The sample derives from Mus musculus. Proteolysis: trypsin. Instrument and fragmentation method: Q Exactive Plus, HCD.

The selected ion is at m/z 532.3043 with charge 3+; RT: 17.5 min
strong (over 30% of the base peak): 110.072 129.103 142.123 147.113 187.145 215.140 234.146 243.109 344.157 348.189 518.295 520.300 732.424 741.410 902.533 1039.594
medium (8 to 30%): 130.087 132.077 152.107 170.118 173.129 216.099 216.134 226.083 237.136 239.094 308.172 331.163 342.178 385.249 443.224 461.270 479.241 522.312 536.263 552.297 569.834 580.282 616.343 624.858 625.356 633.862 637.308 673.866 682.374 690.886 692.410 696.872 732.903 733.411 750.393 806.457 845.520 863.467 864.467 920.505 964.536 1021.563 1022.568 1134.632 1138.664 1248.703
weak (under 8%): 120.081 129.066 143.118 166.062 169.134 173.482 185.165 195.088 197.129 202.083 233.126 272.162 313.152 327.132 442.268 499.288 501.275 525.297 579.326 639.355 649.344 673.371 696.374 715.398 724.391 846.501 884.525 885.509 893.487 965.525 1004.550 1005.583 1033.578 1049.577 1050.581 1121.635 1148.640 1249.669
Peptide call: ITNQVHGLK(+86.04)GLNSK
Estimated confidence: fairly high, 90%
Next best: -
Molecular formula: C69H119N21O22; Theoretical neutral mass: 1593.8839 Da; Mass error: +4.5 ppm; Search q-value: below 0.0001; Protein: 26S proteasome non-ATPase regulatory subunit 7 (Psmd7, P26516); Location: 191-204; Organism: Mus musculus
Fragment ions: 1039.594 (y9+) | 902.533 (y8+) | 187.145 (a2+) | 243.109 (internal NQ) | 741.410 (y13++) | 344.157 (internal TNQ) | 518.295 (y5+) | 520.300 (y9++) | 234.146 (y2+) | 732.424 (y6+) | 110.072 (immonium H) | 348.189 (y3+) | 147.113 (y1+) | 129.103 (y1-H2O+) | 215.140 (b2+) | 690.886 (y12++) | 216.099 (internal TN) | 1022.568 (y9-NH3+) | 342.178 (internal NQV) | 1138.664 (y10+) | 625.356 (y11-NH3++) | 331.163 (y3-NH3+) | 682.374 (y12-NH3++) | 750.393 (b7+) | 569.834 (y10++) | 732.903 (y13-NH3++) | 130.087 (y1-NH3+) | 216.134 (y2-H2O+) | 845.520 (y7+) | 385.249 (internal GLK(+86.04)) | 443.224 (internal TNQV) | 624.858 (y11-H2O++) | 461.270 (y4+) | 1248.703 (y11-H2O+) | 479.241 (internal NQVH) | 1134.632 (b10+) | 237.136 (internal VH) | 633.862 (y11++) | 308.172 (internal HGL) | 885.509 (y8-NH3+) | 499.288 (internal K(+86.04)GLN) | 715.398 (y6-NH3+) | 197.129 (b2-H2O+) | 202.083 (internal NS) | 1121.635 (y10-NH3+) | 884.525 (y8-H2O+) | 195.088 (internal HG) | 442.268 (internal GLK(+86.04)G) | 272.162 (internal K(+86.04)G)